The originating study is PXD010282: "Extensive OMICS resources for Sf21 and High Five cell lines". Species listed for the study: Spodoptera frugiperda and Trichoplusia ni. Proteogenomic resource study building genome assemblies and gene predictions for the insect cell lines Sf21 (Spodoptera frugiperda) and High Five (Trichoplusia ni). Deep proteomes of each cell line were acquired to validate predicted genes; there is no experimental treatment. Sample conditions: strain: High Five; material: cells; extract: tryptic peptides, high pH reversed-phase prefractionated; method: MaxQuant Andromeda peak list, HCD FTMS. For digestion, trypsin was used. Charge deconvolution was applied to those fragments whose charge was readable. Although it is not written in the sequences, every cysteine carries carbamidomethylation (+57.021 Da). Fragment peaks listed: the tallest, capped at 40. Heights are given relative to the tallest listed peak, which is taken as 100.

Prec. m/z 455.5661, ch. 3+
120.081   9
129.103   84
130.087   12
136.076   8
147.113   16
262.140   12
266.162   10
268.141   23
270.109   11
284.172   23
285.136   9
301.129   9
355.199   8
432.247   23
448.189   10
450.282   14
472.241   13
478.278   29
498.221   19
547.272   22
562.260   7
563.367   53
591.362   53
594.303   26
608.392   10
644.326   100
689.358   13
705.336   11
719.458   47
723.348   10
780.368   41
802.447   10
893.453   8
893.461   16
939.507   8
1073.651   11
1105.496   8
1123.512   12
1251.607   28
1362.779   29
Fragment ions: 147.113 [y1 +K], 284.172 [y2 +H], 594.303 [y4 +FY], 723.348 [y5 +E], 780.368 [y6 +G], 893.453 [y7 +L], 1123.512 [y9 +DD], 562.260 [y9(2+)], 1251.607 [y10 +K], 472.241 [b4], 129.103 [y1-H2O], 130.087 [y1-NH3], 266.162 [y2-H2O], 705.336 [y5-H2O], 1105.496 [y9-H2O], 120.081 [imm F], 136.076 [imm Y]
Peptide: IKDDLGEFYHK
ID confidence: 0.99
Alternative assignments: nothing close
Modified residues: none | Formula: C63H93N15O19 | Theoretical neutral mass: 1363.6772 Da | Precursor error: -0.5 ppm | Explained intensity: 38% | Bond coverage: 8 of 10 | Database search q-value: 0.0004 | Observed mass: 1363.676 Da | Order taken from the database: F8-Y9